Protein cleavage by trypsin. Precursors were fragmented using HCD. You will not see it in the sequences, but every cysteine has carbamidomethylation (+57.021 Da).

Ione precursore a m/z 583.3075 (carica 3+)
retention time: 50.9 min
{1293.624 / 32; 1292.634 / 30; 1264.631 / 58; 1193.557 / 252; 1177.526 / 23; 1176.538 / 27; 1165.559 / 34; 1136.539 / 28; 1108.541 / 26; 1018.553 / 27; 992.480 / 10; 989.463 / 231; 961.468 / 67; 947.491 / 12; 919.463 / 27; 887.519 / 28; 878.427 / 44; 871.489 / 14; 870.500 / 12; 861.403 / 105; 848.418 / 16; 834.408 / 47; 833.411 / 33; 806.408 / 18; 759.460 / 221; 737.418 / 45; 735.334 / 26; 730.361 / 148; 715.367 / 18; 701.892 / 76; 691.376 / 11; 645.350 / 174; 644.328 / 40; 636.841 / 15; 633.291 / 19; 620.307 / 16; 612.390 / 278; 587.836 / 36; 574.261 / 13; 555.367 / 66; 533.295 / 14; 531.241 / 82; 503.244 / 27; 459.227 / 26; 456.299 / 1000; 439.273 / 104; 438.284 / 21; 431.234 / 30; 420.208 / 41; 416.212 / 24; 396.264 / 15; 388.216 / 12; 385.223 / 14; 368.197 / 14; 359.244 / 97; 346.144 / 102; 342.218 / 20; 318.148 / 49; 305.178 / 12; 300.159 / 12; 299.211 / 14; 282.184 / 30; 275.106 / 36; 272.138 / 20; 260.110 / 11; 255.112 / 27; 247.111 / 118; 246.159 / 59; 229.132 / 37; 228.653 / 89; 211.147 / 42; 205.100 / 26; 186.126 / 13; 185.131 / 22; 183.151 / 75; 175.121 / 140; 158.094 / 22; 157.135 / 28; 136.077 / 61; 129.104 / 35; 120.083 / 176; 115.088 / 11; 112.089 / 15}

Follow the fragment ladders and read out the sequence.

The precursor sits at m/z 583.3075 with charge 3+, so the neutral mass is 1746.901 Da.

Series: y; read from: C-terminus; start: water plus a proton (19.018):
y1 175.121: +156.103 = R
y2 246.159: +71.038 = A
y3 359.244: +113.085 = L/I
y4 456.299: +97.055 = P
y5 555.367: +99.068 = V
y6 612.390: +57.023 = G
y7 759.460: +147.070 = F
y8 887.519: +128.059 = Q
y9 1018.553: +131.034 = M
Intact peptide (MH+) less the final y ion: 729.35 = unidentified residues

b ladder, read from the N-terminal end, beginning with a proton (1.007):
b2 275.106: +274.099 = possibly H + H
b3 346.144: +71.038 = A
b4 459.227: +113.083 = L/I
b5 574.261: +115.034 = D
b6 730.361: +156.100 = R
b7 861.403: +131.042 = M
b8 989.463: +128.060 = Q
b9 1136.539: +147.076 = F
b10 1193.557: +57.018 = G
b11 1292.634: +99.077 = V

Together the steps give <gap 274.099>ALDRMQFGVPLAR, with each open stretch written as its mass. Read L as L or I.

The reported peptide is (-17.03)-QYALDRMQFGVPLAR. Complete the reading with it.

The gap of 274.099 is (-17.03)-QY, calculated 274.095.
Calculated mass 1746.888 Da; observed 1746.901 Da.

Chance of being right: 99%
Annotation:
immonium R-NH3: 112.09
immonium F: 120.08
immonium Y: 136.08
internal AL-CO: 157.14
y1-NH3: 158.09
y1: 175.12
internal PL-CO: 183.15
internal AL: 185.13
internal FG: 205.10
internal PL: 211.15
y4++: 228.65
y2-NH3: 229.13
y2: 246.16
a2: 247.11
internal MQ: 260.11
internal DR: 272.14
b2: 275.11
internal PLA: 282.18
internal ALD: 300.16
a3: 318.15
y3-NH3: 342.22
b3: 346.14
y3: 359.24
internal LDR: 385.22
internal RMQ: 416.21
a4: 431.23
y4-H2O: 438.28
y4-NH3: 439.27
y4: 456.30
b4: 459.23
internal DRMQ: 531.24
y5: 555.37
b5: 574.26
y10++: 587.84
y6: 612.39
y11-NH3++: 636.84
y11++: 645.35
y12++: 701.89
b6: 730.36
y13++: 737.42
y7: 759.46
a7: 833.41
b7: 861.40
y8-NH3: 870.50
y8: 887.52
a8: 961.47
b8: 989.46
y9: 1018.55
a9: 1108.54
b9: 1136.54
a10: 1165.56
b10-NH3: 1176.54
b10: 1193.56
a11: 1264.63
b11: 1292.63